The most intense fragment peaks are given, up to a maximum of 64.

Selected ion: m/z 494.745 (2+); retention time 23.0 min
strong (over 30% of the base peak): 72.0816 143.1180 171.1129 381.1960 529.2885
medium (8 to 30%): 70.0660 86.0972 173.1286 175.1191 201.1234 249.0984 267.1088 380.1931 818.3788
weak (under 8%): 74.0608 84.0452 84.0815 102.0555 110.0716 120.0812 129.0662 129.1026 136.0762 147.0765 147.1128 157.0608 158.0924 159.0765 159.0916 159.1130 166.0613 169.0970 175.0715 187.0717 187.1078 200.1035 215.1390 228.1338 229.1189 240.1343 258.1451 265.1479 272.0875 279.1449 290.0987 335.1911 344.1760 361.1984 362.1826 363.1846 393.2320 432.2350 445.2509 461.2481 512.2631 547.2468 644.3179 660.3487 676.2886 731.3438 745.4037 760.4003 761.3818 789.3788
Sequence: AVSSDPAWR 99%
PTMs: none
Molecular formula: C43H65N13O14
Intensity explained: 66%
Bond coverage: 7 of 8
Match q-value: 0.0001
Protein match: Acetyltransferase, GNAT family (MXAN_4417, Q1D435)
Location: 21-29
Protein's organism: Myxococcus xanthus
Identified fragments: y1 at 175.1191, y2 at 361.1984, y3 at 432.2350, y4 at 529.2885, y4++ at 265.1479, y5 at 644.3179, y6 at 731.3438, y7 at 818.3788, b2 at 171.1129, b3 at 258.1451, y1-NH3 at 158.0924, y2-NH3 at 344.1760, y4-NH3 at 512.2631, b3-H2O at 240.1343, a2 at 143.1180, internal SS-CO at 147.0765, internal SS-H2O at 157.0608, internal VS-CO at 159.1130, internal PA at 169.0970, internal SS at 175.0715, internal VS at 187.1078, internal SSD-H2O at 272.0875, internal SSD at 290.0987, immonium P at 70.0660, immonium V at 72.0816, immonium W at 159.0916

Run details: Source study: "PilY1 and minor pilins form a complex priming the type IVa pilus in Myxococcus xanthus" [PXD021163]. Sampled organism(s): Myxococcus xanthus DK 1622. Experimental condition: strain: DK1622 derivative. Protease for the digest: trypsin. Mass spectrometer used: Q Exactive.